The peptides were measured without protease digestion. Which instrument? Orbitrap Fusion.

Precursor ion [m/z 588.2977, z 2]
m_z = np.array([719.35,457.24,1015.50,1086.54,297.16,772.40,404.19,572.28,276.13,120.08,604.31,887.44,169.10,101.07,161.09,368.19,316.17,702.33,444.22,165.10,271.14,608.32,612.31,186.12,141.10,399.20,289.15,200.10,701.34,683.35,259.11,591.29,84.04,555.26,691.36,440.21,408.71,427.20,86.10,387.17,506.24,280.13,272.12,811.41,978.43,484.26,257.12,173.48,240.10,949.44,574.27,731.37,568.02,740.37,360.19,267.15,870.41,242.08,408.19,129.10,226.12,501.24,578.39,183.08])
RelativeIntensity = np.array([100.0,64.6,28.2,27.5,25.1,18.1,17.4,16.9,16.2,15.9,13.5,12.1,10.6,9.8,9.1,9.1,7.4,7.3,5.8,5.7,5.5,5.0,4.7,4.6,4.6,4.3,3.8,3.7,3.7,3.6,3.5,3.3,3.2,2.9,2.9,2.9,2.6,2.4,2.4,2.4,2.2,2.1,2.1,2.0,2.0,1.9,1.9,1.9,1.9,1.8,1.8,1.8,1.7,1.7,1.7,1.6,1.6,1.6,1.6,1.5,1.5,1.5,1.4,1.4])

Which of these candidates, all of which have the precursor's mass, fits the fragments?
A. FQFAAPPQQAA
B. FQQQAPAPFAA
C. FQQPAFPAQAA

Option C: FQQPAFPAQAA.

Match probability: 0.99
Peaks accounted for: {"101.07": "Imm-Q", "120.08": "Imm-F", "141.10": "internal PA-CO", "161.09": "y2+", "169.10": "internal PA", "200.10": "internal AQ", "226.12": "internal QP", "257.12": "internal QQ", "259.11": "b2-NH3+", "271.14": "y3-H2O+", "272.12": "y3-NH3+", "276.13": "b2+", "289.15": "y3+", "297.16": "internal QPA", "316.17": "internal PAF", "360.19": "y4+", "368.19": "internal PAQA", "387.17": "b3-NH3+", "404.19": "b3+", "440.21": "y5-NH3+", "444.22": "internal QPAF", "457.24": "y5+", "484.26": "internal PAFPA", "501.24": "b4+", "555.26": "b5-NH3+", "572.28": "b5+", "604.31": "y6+", "612.31": "internal PAFPAQ", "691.36": "a6+", "701.34": "b6-H2O+", "702.33": "b6-NH3+", "719.35": "b6+", "772.40": "y8+", "870.41": "b8-NH3+", "887.44": "b8+", "1015.50": "b9+", "1086.54": "b10+"}